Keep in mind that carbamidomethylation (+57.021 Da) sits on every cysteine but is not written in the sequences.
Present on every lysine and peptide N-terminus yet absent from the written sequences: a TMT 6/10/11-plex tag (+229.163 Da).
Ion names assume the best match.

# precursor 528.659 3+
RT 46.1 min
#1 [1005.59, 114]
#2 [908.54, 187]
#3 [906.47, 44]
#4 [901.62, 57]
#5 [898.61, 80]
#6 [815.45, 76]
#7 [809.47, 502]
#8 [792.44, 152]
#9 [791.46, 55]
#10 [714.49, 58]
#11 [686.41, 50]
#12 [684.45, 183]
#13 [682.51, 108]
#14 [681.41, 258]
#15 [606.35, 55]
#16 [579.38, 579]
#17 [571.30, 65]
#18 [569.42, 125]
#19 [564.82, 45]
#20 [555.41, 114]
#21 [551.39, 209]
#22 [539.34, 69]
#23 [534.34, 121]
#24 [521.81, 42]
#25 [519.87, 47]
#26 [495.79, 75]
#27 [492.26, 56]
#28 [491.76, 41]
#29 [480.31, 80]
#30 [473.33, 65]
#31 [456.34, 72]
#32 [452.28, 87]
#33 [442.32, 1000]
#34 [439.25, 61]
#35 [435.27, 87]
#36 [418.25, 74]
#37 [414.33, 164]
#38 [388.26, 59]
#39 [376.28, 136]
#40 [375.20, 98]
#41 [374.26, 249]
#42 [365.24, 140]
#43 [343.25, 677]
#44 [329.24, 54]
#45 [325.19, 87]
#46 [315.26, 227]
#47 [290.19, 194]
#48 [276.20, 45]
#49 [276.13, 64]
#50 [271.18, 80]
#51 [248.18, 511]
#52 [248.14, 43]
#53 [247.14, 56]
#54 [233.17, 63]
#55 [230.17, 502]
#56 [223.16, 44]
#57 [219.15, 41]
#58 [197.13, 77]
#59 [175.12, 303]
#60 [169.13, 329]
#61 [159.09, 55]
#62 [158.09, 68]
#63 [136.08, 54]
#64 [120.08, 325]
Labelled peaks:
m/z 175.12: y1 +R
m/z 435.27: y3 +FL
m/z 534.34: y4 +V
m/z 681.41: y5 +F
m/z 809.47: y6 +Q
m/z 908.54: y7 +V
m/z 1005.59: y8 +P
m/z 343.25: b1 +L
m/z 442.32: b2 +V
m/z 579.38: b3 +H
m/z 290.19: b3 2+
m/z 388.26: b5 2+ +PV
m/z 452.28: b6 2+ +Q
m/z 158.09: y1-NH3
m/z 271.18: y2-NH3
m/z 418.25: y3-NH3
m/z 792.44: y6-NH3
m/z 315.26: a1
m/z 414.33: a2
m/z 551.39: a3
m/z 169.13: int PV-CO
m/z 197.13: int PV
m/z 219.15: int FV-CO
m/z 247.14: int FV
m/z 248.14: int QF-CO
m/z 276.13: int QF
m/z 325.19: int PVQ
m/z 375.20: int VQF
m/z 120.08: immonium F
m/z 230.17: whole tag
Matches:
1. LVHPVQFVFLR (very high, 99%)
Chemical formula: C75[13C]4H123N18[15N]O15 | Theoretical neutral mass: 1582.9551 Da | Share of listed intensity explained: 69% | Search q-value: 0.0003 | Organism: Rattus norvegicus | Stretches of unproven order: F9-L10

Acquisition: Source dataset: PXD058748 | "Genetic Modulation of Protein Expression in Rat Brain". Sample source (organism): Rattus norvegicus. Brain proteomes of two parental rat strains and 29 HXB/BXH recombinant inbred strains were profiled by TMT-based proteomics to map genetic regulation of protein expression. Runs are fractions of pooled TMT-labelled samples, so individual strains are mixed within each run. Experimental condition: material: whole brain. For digestion, trypsin was used. Setup: Orbitrap Fusion, HCD.